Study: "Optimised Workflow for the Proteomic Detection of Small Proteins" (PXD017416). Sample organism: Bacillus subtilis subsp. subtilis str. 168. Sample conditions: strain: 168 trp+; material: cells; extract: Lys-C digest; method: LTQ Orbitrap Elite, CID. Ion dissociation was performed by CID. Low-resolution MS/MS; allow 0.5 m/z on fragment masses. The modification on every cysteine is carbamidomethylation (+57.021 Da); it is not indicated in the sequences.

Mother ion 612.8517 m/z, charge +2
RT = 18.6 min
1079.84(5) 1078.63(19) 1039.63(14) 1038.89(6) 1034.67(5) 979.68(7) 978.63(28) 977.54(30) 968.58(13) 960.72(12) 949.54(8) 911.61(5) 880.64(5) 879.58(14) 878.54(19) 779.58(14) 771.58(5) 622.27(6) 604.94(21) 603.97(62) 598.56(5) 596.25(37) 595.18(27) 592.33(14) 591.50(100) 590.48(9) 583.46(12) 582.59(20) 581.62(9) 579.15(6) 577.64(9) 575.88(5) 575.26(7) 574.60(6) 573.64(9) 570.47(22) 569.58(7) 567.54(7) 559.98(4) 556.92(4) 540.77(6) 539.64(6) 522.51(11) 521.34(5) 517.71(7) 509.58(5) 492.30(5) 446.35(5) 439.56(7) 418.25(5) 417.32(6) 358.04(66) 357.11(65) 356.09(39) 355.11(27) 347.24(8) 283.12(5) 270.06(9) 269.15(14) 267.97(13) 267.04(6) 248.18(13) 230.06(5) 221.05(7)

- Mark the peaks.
  y(2)	248.18
y(3)	347.24
y(4)	446.35
y(9)	960.72
b(7)	779.58
b(8)	878.54
b(9)	977.54
b(10)	1078.63
y(10)-18^2	522.51
p-18^2	603.97

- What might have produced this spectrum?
  YTTSRAVVVTK
Match probability: 95%

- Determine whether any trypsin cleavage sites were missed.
  1 in total, after R5.